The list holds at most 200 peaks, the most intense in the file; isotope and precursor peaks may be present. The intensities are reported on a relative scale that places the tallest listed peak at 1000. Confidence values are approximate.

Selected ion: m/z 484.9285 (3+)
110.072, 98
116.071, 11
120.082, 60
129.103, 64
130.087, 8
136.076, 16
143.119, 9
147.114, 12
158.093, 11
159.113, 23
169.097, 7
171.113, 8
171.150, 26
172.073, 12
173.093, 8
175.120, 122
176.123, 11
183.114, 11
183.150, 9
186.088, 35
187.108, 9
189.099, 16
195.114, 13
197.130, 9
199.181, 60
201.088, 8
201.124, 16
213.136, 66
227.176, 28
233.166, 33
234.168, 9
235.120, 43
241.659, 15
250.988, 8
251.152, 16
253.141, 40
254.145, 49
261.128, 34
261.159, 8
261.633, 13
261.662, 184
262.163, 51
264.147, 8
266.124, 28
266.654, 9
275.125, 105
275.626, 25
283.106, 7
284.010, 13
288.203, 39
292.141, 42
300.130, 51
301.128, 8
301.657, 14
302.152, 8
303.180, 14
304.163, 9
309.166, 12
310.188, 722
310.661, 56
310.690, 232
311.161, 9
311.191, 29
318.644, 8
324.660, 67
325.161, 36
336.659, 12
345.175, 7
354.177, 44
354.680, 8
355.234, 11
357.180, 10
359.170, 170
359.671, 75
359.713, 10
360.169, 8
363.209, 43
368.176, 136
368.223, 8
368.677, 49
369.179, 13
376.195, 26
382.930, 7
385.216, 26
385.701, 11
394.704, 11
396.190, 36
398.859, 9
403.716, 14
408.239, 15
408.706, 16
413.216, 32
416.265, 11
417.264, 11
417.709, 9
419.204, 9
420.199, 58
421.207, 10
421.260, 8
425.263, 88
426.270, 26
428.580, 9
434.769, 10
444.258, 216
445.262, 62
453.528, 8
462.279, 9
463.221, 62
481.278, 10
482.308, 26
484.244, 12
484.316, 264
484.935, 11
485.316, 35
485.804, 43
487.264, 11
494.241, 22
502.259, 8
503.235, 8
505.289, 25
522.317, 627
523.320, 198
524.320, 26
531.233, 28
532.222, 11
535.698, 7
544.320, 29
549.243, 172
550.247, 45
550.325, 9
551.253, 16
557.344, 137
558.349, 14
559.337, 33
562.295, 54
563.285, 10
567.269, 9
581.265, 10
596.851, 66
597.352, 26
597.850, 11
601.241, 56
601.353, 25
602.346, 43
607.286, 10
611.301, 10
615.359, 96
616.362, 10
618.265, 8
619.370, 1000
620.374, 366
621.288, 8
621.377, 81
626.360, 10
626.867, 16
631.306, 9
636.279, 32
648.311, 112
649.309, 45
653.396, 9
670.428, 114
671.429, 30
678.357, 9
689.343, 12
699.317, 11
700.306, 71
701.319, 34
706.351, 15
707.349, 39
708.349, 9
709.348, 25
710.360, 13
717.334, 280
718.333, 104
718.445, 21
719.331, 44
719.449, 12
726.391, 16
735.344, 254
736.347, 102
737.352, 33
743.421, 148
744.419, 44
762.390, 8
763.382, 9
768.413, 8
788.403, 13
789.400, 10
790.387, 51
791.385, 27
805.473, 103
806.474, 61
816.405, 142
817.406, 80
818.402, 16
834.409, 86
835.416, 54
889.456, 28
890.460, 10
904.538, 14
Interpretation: PGHQEVSVPPHLR
Est. probability: 99%
Mods: none
Chemical formula: C64H101N21O18
Protein match: Ankyrin repeat domain-containing protein 55 (ANKRD55, Q3KP44)
Interpreted peaks: 110.07 -> immonium H | 158.09 -> y1-NH3 | 159.11 -> internal-VS-CO | 169.10 -> internal-VS-H2O | 175.12 -> y1 | 176.12 -> y1 isotope | 187.11 -> internal-VS | 195.11 -> internal-PP | 197.13 -> internal-VP | 213.14 -> y3^2+ | 235.12 -> internal-PH | 251.15 -> internal-HL | 261.66 -> y4^2+ | 262.16 -> y4^2+ isotope | 264.15 -> a3 | 266.12 -> internal-HQ | 275.13 -> b5^2+ | 275.63 -> b5^2+ isotope | 288.20 -> y2 | 292.14 -> b3 | 310.19 -> y5^2+ | 310.69 -> y5^2+ isotope | 311.19 -> y5^2+ 2nd isotope | 324.66 -> b6^2+ | 325.16 -> b6^2+ isotope | 357.18 -> internal-QEV | 359.17 -> b7-H2O^2+ | 359.67 -> b7-H2O^2+ isotope | 360.17 -> b7-H2O^2+ 2nd isotope | 368.18 -> b7^2+ | 368.68 -> b7^2+ isotope | 369.18 -> b7^2+ 2nd isotope | 408.24 -> y3-NH3 | 408.71 -> b8-H2O^2+ | 417.71 -> b8^2+ | 420.20 -> b4 | 425.26 -> y3 | 426.27 -> y3 isotope | 444.26 -> y8-NH3^2+ | 494.24 -> internal-HQEV | 505.29 -> y4-NH3 | 522.32 -> y4 | 523.32 -> y4 isotope | 524.32 -> y4 2nd isotope | 531.23 -> b5-H2O | 532.22 -> b5-NH3 | 549.24 -> b5 | 550.25 -> b5 isotope | 551.25 -> b5 2nd isotope | 602.35 -> y5-NH3 | 619.37 -> y5 | 620.37 -> y5 isotope | 621.38 -> y5 2nd isotope | 648.31 -> b6 | 649.31 -> b6 isotope | 707.35 -> a7 | 708.35 -> a7 isotope | 717.33 -> b7-H2O | 718.33 -> b7-H2O isotope | 719.33 -> b7-H2O 2nd isotope | 735.34 -> b7 | 736.35 -> b7 isotope | 737.35 -> b7 2nd isotope | 805.47 -> y7 | 806.47 -> y7 isotope | 816.41 -> b8-H2O | 817.41 -> b8-H2O isotope | 818.40 -> b8-H2O 2nd isotope | 834.41 -> b8 | 835.42 -> b8 isotope | 904.54 -> y8

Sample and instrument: The sample was obtained from Homo sapiens. The protein sample was treated with trypsin for digestion. Fragmentation technique: HCD.